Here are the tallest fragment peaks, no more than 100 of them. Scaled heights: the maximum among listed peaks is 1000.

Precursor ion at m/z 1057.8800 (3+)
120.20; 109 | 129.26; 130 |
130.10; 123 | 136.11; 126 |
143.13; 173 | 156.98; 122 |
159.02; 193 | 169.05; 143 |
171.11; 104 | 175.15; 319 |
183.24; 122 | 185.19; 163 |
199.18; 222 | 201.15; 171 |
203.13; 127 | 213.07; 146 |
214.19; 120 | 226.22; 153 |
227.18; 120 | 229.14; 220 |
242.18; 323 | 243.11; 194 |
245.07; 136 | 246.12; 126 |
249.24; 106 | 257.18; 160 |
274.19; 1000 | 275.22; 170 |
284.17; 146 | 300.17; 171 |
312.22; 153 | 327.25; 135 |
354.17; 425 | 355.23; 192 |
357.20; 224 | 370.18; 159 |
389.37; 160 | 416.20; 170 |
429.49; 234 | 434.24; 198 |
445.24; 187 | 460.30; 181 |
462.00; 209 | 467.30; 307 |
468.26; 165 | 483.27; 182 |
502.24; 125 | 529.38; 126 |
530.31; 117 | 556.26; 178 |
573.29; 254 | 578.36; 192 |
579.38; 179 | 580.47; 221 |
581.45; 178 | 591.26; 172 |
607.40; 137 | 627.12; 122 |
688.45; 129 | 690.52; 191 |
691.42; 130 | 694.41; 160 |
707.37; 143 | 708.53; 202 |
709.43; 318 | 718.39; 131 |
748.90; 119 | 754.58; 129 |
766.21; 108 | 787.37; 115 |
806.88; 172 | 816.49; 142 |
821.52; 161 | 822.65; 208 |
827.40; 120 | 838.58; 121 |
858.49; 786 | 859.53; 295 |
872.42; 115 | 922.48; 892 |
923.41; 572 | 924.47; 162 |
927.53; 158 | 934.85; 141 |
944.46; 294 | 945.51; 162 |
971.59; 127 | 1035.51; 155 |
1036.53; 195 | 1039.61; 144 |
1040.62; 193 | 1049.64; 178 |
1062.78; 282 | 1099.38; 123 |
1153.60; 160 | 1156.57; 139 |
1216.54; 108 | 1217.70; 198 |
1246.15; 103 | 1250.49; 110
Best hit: QYGLEPQQLIQILQQNNQLPAM[Oxidation]FADVR (prob. 0.99)
Modifications: oxidation on M22 | Monoisotopic mass: 3170.6183 Da | Error: -0.0 ppm | Matched intensity: 28% | Bonds covered: 10 of 26 | From protein: Trigger factor (tig, A0R199) | Position in protein: 383-409 | Protein's organism: Mycolicibacterium smegmatis | Precursor neutral mass: 3170.618 Da | Order taken from the database: Q1-E5, P6-Q7, L9-Q18, P20-M22
Fragment assignments:
- imm. F, 120.20
- imm. Y, 136.11
- y(1), 175.15
- y(2)-NH3, 257.18
- y(2), 274.19
- y(3), 389.37
- a(4), 434.24
- b(4)-NH3, 445.24
- y(4), 460.30
- b(5)-H2O, 573.29
- b(5), 591.26
- y(5), 607.40
- b(7), 816.49
- y(8), 922.48
- y(8) isotope, 923.41
- b(8), 944.46
- b(8) isotope, 945.51
- y(9), 1035.51
- b(10)-NH3, 1153.60

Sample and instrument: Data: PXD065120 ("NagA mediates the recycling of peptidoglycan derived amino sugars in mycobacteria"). The sample analysed here came from Mycolicibacterium smegmatis. The sample: material: whole cells; medium: Middlebrook 7H9; time: mid-exponential phase (OD600 0.8); genotype: wild type. Proteins were cut into peptides with trypsin. Instrument | Orbitrap Fusion. Fragment m/z values are accurate only to about 0.5.